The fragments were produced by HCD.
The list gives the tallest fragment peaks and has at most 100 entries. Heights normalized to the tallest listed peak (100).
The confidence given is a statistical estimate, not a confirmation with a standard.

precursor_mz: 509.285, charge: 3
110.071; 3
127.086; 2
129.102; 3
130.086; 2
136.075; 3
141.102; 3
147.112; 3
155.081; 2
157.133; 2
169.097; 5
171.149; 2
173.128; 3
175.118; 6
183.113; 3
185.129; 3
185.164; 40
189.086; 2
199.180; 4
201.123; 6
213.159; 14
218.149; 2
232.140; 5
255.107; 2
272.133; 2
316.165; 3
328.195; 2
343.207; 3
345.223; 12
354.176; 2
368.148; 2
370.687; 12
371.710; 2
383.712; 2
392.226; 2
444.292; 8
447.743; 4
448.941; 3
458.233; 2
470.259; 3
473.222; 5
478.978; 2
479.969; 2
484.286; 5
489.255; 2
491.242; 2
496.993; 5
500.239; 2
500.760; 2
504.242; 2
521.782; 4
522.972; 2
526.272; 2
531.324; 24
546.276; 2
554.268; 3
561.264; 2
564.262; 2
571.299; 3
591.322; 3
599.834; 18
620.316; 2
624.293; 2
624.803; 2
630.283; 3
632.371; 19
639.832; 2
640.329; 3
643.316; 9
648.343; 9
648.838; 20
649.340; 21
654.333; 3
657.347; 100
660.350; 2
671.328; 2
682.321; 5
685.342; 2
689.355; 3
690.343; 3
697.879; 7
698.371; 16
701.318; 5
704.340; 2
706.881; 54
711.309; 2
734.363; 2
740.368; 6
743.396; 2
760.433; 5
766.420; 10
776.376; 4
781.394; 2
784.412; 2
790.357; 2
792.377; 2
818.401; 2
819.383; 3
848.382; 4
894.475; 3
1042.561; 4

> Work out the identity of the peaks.
int(PG-28)	127.086
int(PG)	155.081
y1	175.118
a2	185.164
int(TS)	189.086
b2	213.159
y2	232.140
int(DR)	272.133
y3-17	328.195
y3	345.223
y7-18^2	371.710
b7^2	383.712
y4	444.292
b8^2	447.743
b4	484.286
y10^2	521.782
y5	531.324
y11^2	599.834
y6	632.371
y12-18^2	648.343
y12-17^2	648.838
y12-17^2 M+1	649.340
y12^2	657.347
y13-18^2	697.879
y13-17^2	698.371
y13^2	706.881
y7-17	743.396
y7	760.433
b7	766.420
b8	894.475
y10	1042.561

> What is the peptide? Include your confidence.
IVDRPGQQTSVIGR (confident)

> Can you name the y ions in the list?
y1, y2, y3, y4, y5, y6, y7, y10, y11, y12 and y13.

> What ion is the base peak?
Ion y12^2 is the peak at m/z 657.347: the last 12 residues (DRPGQQTSVIGR), charge 2+.

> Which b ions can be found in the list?
b2, b4, b7 and b8.

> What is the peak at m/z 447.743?
The m/z 447.743 peak is b8^2, meaning the first 8 residues (IVDRPGQQ), charge 2+.